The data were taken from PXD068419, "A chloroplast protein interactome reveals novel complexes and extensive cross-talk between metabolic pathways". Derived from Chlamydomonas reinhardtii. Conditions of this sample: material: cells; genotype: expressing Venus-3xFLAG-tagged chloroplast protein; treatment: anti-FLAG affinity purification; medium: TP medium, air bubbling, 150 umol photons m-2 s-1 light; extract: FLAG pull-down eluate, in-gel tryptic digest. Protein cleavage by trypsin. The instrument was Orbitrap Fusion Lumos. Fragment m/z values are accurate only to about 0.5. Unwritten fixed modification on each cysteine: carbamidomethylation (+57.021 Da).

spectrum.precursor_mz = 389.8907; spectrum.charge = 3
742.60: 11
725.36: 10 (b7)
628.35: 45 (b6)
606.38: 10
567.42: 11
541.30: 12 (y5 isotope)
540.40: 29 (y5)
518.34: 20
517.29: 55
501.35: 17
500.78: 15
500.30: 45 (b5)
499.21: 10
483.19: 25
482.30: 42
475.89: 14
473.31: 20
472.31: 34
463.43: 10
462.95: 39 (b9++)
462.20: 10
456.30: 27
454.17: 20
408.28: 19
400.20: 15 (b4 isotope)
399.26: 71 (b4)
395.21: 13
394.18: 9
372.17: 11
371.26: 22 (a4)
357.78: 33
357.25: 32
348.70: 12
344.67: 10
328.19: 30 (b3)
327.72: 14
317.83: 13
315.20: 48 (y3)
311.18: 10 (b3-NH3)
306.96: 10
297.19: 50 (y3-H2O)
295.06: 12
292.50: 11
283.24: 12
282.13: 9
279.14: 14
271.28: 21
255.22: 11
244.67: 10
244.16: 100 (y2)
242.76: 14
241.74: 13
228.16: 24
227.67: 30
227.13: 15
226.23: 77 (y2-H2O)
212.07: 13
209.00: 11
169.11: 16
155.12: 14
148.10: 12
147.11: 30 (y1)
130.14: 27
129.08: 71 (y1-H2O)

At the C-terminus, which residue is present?
The residue is lysine (K).

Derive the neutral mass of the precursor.
By the relation M = (m/z − 1.00728) × 3, M is 1166.650 Da.

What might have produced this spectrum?
#1 NRGATQPKAPK, 0.99

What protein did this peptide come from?
Small ribosomal subunit protein uS3c (rps3, Q08365), residues 65 to 75.

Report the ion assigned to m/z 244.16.
Identity of m/z 244.16: y2 - the last 2 residues (PK), charge 1+.

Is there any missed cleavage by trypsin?
The chain stayed uncut after R2 and K8, which makes 2.